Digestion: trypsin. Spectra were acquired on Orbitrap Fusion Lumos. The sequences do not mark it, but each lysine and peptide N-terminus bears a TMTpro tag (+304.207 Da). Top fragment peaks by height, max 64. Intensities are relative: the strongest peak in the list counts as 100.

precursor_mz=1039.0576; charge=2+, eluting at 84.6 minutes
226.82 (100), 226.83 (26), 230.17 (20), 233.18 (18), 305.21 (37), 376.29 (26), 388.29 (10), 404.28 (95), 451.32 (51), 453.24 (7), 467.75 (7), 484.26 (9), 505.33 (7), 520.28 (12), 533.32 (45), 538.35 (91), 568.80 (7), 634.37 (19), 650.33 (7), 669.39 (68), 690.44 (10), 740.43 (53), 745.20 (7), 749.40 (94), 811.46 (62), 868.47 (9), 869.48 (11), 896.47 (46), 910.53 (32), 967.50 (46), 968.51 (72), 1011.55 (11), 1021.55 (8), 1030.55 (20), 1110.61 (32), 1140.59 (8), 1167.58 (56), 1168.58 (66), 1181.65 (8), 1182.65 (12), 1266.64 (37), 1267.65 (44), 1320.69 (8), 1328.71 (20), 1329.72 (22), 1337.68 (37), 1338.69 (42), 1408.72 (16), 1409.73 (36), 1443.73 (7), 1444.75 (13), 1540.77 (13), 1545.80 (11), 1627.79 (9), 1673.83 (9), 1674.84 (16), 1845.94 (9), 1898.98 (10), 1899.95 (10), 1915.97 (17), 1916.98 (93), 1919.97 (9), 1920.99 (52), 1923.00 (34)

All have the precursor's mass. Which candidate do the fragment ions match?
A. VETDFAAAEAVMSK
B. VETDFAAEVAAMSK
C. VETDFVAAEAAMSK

B. Ion types: b and y; matched: 15 for A, 20 for B and 18 for C.

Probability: 0.99
Explained peaks: whole tag (305.21) | a1 (376.29) | b1 (404.28) | y1 (451.32) | a2 (505.33) | b2 (533.32) | y2 (538.35) | b3 (634.37) | y3 (669.39) | y4 (740.43) | b4 (749.40) | y5 (811.46) | a5 (868.47) | b5 (896.47) | y6 (910.53) | b6 (967.50) | precursor-NH3²⁺ (1030.55) | y8 (1110.61) | b8 (1167.58) | b8 M+1 (1168.58) | y9 (1181.65) | y9 M+1 (1182.65) | b9 (1266.64) | b9 M+1 (1267.65) | y10 (1328.71) | y10 M+1 (1329.72) | b10 (1337.68) | b10 M+1 (1338.69) | b11 (1408.72) | y13 (1673.83) | y13 M+1 (1674.84)